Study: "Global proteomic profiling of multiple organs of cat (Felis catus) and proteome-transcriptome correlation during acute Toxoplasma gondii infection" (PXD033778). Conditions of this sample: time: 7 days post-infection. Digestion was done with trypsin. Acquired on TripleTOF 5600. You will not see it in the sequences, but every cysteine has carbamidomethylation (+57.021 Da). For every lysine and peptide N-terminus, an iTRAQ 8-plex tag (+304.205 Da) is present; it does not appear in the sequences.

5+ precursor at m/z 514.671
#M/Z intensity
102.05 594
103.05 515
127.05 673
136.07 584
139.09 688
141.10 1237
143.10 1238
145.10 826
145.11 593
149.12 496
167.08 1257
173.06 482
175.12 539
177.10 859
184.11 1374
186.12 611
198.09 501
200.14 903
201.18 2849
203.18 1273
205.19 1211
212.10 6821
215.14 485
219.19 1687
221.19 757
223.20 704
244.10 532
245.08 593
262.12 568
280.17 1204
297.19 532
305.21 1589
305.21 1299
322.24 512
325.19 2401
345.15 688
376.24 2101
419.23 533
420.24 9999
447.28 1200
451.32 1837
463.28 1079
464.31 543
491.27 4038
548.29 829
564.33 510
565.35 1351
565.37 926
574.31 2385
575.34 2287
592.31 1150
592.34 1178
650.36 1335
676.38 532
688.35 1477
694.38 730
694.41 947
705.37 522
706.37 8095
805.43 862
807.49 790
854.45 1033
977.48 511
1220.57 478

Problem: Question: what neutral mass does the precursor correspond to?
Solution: The value is 2568.319 Da, the product of (m/z − 1.00728) and 5.

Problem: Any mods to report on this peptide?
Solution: None to report.

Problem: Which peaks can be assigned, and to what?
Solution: 451.32 [y1 +K], 565.35 [y2 +N], 694.41 [y3 +E], 807.49 [y4 +L], 854.45 [y13^2+], 420.24 [b1 +D], 491.27 [b2 +A], 592.31 [b3 +T], 706.37 [b4 +N], 805.43 [b5 +V], 977.48 [b7 +GD], 1220.57 [b10 +EGG], 574.31 [b3-H2O], 688.35 [b4-H2O], 463.28 [a2], 564.33 [a3], 173.06 [int. GD], 184.11 [int. PN-CO], 212.10 [int. PN], 245.08 [int. DE], 262.12 [int. GGF], 325.19 [int. PNI], 102.05 [imm(E)], 305.21 [whole tag]

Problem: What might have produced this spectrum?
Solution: DATNVGDEGGFAPNILENK, 99%

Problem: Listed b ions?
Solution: b1, b2, b3, b4, b5, b7 and b10.

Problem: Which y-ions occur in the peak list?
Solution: y1, y2, y3, y4 and y13.